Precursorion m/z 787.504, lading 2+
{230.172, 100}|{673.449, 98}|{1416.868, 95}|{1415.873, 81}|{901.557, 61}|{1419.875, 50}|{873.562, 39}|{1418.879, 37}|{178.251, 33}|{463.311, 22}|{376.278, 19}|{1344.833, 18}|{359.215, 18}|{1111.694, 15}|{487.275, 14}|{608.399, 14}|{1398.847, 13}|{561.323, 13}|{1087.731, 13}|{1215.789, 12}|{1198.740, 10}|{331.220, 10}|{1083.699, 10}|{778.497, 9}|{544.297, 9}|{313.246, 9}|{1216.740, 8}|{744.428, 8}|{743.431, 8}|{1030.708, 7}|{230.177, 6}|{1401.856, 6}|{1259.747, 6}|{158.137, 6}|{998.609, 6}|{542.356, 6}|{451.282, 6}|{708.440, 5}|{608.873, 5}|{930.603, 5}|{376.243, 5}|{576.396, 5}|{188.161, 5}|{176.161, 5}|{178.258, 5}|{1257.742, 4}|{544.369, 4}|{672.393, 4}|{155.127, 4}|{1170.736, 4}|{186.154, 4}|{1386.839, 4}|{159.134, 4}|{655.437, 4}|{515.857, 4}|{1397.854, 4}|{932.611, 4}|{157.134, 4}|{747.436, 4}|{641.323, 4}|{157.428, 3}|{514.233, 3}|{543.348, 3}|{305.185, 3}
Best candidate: (+229.16)-EQGK(+229.16)PISK(+229.16) (99%)
Theoretical neutral mass: 1572.9808 Da; Matched intensity: 50%; Backbone bonds with an ion: 7 of 7; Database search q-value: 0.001; Protein match: Phosphoglucosamine mutase (glmM, Q24NW7); Precursor neutral mass: 1572.993 Da; Residues whose order the peaks leave open: none
Peak assignments: 230.172 tag ion, 331.220 a1+, 359.215 b1+, 376.278 y1+, 451.282 b4++, 463.311 y2+, 487.275 b2+, 515.857 y5++, 543.348 int(QGK(+229.16)), 544.297 b3+, 544.369 y6++, 576.396 y3+, 608.399 y7++, 655.437 y4-H2O+, 673.449 y4+, 778.497 prec-H2O++, 873.562 a4+, 901.557 b4+, 998.609 b5+, 1030.708 y5+, 1083.699 a6+, 1087.731 y6+, 1111.694 b6+, 1215.789 y7+

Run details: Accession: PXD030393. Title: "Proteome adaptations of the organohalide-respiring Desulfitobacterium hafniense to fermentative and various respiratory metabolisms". In terms of species, the sample is from Desulfitobacterium hafniense DCB-2. Sample details: strain: DCB-2; material: cells; extract: OFF-Gel peptide fraction; fraction: 11. Protease used: trypsin. Which instrument and fragmentation? Orbitrap Fusion Lumos and HCD.